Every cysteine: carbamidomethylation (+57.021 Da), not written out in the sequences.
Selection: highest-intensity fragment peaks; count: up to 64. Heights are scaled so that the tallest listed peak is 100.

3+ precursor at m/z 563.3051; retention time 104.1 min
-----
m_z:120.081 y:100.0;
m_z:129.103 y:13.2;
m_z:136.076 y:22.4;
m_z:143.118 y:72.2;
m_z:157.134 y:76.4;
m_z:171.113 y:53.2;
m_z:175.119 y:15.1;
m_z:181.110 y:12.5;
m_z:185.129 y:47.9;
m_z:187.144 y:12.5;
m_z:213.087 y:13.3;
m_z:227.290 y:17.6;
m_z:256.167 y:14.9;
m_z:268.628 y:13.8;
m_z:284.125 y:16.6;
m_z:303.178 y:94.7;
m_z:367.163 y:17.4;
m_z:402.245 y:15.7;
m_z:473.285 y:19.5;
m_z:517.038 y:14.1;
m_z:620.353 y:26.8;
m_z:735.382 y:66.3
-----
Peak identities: 175.119 is y1 +R; 402.245 is y3 +LN; 473.285 is y4 +A; 620.353 is y5 +F; 735.382 is y6 +D; 171.113 is b2 +GI; 143.118 is a2; 157.134 is int(IA-CO); 185.129 is int(IA); 213.087 is int(PD); 284.125 is int(APD); 120.081 is imm(F)
Proposed peptides: {"GIAPDATITLDFALNR": "very likely"}
Calculated monoisotopic mass: 1686.8941 Da
Precursor error: -0.4 ppm
Explained intensity: 69%
Precursor neutral mass: 1686.893 Da

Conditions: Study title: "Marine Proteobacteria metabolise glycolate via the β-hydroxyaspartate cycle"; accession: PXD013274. Sample origin: Paracoccus denitrificans PD1222. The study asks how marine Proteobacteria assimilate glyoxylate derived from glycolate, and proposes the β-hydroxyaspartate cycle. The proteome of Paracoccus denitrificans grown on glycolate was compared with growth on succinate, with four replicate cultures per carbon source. Protein cleavage by trypsin. Instrument used: Q Exactive.